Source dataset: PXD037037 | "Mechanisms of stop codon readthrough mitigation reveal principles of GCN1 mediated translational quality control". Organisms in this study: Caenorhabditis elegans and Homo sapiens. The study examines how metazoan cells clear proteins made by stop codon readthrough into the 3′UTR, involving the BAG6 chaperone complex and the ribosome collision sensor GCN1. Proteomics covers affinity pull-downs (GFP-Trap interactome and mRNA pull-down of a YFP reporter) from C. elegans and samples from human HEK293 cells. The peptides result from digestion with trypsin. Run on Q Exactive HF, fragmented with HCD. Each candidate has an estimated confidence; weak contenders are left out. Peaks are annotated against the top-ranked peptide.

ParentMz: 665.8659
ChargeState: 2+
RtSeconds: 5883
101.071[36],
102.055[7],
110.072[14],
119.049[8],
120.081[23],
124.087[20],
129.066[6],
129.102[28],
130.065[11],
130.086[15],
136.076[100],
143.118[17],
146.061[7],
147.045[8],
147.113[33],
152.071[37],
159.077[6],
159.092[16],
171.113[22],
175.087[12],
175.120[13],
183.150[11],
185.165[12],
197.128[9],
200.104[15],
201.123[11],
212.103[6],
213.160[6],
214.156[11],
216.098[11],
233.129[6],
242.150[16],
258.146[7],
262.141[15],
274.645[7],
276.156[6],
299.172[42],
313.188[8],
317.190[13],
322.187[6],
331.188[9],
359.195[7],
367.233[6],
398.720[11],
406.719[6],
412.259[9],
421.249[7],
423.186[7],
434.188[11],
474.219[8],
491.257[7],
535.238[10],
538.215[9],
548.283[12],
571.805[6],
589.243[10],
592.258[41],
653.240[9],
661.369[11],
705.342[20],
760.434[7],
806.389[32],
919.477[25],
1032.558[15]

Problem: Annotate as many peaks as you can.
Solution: 147.113 is y1 +K; 262.141 is y2 +D; 434.188 is y4 +GD; 535.238 is y5 +T; 592.258 is y6 +G; 705.342 is y7 +I; 806.389 is y8 +T; 919.477 is y9 +L; 1032.558 is y10 +L; 171.113 is b2 +VA; 299.172 is b3 +Q; 412.259 is b4 +L; 129.102 is y1-H2O; 130.086 is y1-NH3; 571.805 is y11-H2O 2+; 143.118 is a2; 216.098 is internal-GTG; 313.188 is internal-AQL; 101.071 is immonium Q

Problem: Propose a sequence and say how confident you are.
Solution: VAQLLTIGTGDDK
Certainty: confident, 99%
Next best: none close

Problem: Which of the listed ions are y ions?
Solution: y1, y2, y4, y5, y6, y7, y8, y9 and y10.

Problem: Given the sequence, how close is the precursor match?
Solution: Error +2.4 ppm vs. calculated m/z 665.8643.

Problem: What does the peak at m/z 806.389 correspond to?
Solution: Peak m/z 806.389 -> y8: the last 8 residues (TIGTGDDK), charge 1+.

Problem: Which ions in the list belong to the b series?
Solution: b2, b3 and b4.